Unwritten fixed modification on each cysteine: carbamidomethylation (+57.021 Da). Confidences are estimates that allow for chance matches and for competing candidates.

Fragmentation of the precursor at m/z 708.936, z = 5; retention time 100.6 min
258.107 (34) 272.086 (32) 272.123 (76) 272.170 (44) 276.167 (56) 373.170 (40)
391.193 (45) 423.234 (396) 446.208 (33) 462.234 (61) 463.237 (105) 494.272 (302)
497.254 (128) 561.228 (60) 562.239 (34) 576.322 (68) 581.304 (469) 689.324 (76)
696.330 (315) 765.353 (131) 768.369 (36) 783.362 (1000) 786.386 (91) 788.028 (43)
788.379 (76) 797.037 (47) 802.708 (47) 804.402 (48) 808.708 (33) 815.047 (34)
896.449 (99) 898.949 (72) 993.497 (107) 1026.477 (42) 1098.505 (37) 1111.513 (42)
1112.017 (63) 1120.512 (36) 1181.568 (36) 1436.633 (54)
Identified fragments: y(2) = 276.167; y(3) = 423.234; y(4) = 494.272; y(5) = 581.304; y(6) = 696.330; y(7) = 783.362; y(8) = 896.449; y(9) = 993.497; y(9)++ = 497.254; y(11) = 1181.568; y(7)-H2O = 765.353; int. PYQGD = 561.228
Matches:
* (ac)-TTSTSNQMVKPYQGDPQM(ox)GHLSTPISDSAFTR - low
* (ac)-TTSTSNQM(ox)VKPYQGDPQMGHLSTPISDSAFTR - very low
* TTSTSNQMVK(ac)PYQGDPQM(ox)GHLSTPISDSAFTR - very low
Neutral mass: 3539.644 Da

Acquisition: Organism(s): Phormidium sp. OSCR. Stable isotope probing with 13C-bicarbonate combined with metaproteomics was used to follow carbon transfer from the cyanobacterium Candidatus Phormidium alkaliphilum to heterotrophic members of an alkaliphilic soda-lake consortium. Cultures from a stirred photobioreactor received 2% 13C bicarbonate under a 16:8 h light:dark cycle. Samples were taken initially and at the end of each day and night over two days. Experimental condition: material: cell pellet; treatment: 13C-bicarbonate (2% 13C); setting: stirred photobioreactor, 16:8 h light:dark. Peptides were generated by digestion with trypsin. Tandem mass spectra were obtained on Q Exactive by means of HCD fragmentation.